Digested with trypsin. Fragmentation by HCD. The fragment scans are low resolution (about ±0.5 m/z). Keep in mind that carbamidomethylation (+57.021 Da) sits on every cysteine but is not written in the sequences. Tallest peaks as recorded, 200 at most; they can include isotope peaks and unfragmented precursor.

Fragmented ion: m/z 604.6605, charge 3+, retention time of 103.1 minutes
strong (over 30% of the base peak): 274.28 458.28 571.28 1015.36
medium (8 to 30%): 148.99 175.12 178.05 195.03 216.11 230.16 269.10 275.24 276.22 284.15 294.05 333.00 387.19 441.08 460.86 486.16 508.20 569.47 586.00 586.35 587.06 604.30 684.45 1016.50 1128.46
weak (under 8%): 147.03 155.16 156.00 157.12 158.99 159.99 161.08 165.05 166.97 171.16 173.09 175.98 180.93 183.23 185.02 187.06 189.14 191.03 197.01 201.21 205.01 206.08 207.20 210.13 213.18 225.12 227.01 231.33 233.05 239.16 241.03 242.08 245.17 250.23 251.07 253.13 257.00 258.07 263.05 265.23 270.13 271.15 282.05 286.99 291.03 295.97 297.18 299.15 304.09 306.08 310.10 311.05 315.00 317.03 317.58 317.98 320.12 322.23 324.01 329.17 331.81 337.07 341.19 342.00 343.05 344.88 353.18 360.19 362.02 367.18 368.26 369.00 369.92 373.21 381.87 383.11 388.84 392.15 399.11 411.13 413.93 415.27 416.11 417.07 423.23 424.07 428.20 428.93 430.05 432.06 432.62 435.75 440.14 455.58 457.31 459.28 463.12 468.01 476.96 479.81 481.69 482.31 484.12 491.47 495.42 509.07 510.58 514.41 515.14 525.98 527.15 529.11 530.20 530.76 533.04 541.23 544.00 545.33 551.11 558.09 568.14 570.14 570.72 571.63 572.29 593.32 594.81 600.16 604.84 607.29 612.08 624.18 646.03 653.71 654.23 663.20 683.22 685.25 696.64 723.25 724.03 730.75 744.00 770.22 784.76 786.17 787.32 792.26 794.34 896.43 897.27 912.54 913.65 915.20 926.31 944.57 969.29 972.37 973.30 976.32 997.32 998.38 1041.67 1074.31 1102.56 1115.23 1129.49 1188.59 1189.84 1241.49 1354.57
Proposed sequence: [Carbamyl]-GELSGHFEDLLLAIVR
Confidence in the match: 85%
Next best: nothing close
Modified residues: carbamylation on the N-terminus | Elemental formula: C81H130N22O25 | Calculated mass: 1810.9577 Da | Bonds covered: 9 of 15 | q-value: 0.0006 | Measured neutral mass: 1810.960 Da
Matched peaks: y(1) = 175.12, y(2) = 274.28, y(3) = 387.19, y(4) = 458.28, y(4) M+1 = 459.28, b(9)^2 = 508.20, y(5) = 571.28, y(10)-H2O^2 = 586.00, y(6) = 684.45, y(8) = 912.54, y(8) M+1 = 913.65, b(9) = 1015.36, b(9) M+1 = 1016.50, y(9) = 1041.67, b(10) = 1128.46, b(10) M+1 = 1129.49